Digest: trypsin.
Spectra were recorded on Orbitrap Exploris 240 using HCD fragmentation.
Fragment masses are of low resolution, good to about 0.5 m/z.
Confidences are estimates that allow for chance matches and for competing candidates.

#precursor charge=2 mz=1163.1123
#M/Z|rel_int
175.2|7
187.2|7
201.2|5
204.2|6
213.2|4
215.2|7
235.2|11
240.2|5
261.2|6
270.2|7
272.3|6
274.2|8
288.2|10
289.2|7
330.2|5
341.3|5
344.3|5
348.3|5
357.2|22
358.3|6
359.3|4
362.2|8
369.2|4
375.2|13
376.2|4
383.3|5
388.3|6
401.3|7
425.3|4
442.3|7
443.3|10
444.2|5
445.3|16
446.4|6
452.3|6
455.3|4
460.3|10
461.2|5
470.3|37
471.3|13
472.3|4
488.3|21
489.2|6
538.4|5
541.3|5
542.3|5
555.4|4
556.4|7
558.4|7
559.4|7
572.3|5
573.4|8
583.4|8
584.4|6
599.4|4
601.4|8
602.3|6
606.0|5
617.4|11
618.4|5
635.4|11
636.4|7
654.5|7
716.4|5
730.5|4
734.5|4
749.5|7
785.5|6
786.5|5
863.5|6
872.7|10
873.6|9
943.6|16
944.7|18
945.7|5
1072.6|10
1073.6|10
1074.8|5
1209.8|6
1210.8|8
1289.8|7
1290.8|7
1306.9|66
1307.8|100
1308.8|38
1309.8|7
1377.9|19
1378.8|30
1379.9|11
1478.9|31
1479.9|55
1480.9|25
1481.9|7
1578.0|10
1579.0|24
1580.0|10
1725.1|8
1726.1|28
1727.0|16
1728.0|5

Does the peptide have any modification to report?
No, none to report.

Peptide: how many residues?
23 residues long.

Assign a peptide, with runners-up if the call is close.
ISGETIFVTAPHEASGGIIGVNR
Confidence: 99%

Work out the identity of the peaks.
175.2 -> y1; 201.2 -> b2; 240.2 -> b3-H2O; 272.3 -> y2-NH3; 369.2 -> b4-H2O; 388.3 -> y3; 445.3 -> y4; 446.4 -> y4+i; 460.3 -> a5; 470.3 -> b5-H2O; 471.3 -> b5-H2O+i; 488.3 -> b5; 489.2 -> b5+i; 558.4 -> y5; 573.4 -> a6; 583.4 -> b6-H2O; 601.4 -> b6; 730.5 -> b7-H2O; 785.5 -> y8; 872.7 -> y9; 943.6 -> y10; 1072.6 -> y11; 1209.8 -> y12; 1289.8 -> y13-NH3; 1306.9 -> y13; 1377.9 -> y14; 1478.9 -> y15; 1578.0 -> y16; 1725.1 -> y17